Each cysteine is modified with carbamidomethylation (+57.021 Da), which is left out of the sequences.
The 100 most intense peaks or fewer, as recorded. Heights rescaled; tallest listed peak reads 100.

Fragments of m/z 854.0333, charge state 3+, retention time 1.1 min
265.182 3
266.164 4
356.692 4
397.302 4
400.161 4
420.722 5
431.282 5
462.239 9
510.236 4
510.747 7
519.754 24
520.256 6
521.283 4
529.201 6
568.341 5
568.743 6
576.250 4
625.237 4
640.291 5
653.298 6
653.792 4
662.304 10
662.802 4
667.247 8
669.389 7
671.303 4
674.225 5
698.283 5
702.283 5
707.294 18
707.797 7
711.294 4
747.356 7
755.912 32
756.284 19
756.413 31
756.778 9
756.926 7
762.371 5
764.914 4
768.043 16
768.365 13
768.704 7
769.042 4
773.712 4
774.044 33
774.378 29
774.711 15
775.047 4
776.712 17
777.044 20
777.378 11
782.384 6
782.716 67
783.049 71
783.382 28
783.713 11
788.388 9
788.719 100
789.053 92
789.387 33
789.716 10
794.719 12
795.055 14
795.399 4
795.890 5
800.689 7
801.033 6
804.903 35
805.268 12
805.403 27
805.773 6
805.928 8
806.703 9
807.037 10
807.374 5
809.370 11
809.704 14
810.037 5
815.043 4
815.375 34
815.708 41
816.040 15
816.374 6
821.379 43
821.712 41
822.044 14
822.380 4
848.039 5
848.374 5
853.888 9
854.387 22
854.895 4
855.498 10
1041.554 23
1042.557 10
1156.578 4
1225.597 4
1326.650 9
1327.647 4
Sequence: ER[+6.0201]R[+6.0201]EEQT[+79.9663]DTS[+79.9663]DGESVTHHIR[+6.0201] (85%)
Theoretical neutral mass: 2559.0886 Da | Intensity explained: 17% | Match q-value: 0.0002 | Protein: Guanine nucleotide-binding protein-like 1 (GNL1, P36915) | Residues: 42-61 | Taxon: Homo sapiens
Ions assigned: 821.379 precursor-98^3, 821.712 precursor-98^3+i, 519.754 b(8)-98^2, 1041.554 y(9), 822.044 precursor-98^3+2i, 1042.557 y(9)+i, 1326.650 y(12)-98, 462.239 b(7)-98^2, 669.389 y(5), 520.256 b(8)-98^2+i, 568.743 b(8)^2, 848.374 precursor-18^3+i, 431.282 y(3), 848.039 precursor-18^3, 568.341 y(4), 420.722 b(6)^2, 1156.578 y(10), 822.380 precursor-98^3+3i, 1327.647 y(12)-98+i, 521.283 y(9)^2, 356.692 b(5)^2, 1225.597 y(11)-98, 711.294 b(11)-98^2

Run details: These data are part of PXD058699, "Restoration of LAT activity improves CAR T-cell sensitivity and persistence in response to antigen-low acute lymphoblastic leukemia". Species: Homo sapiens. Digested with trypsin. The peptide ions were fragmented by HCD; the mass spectrometer was Q Exactive HF-X.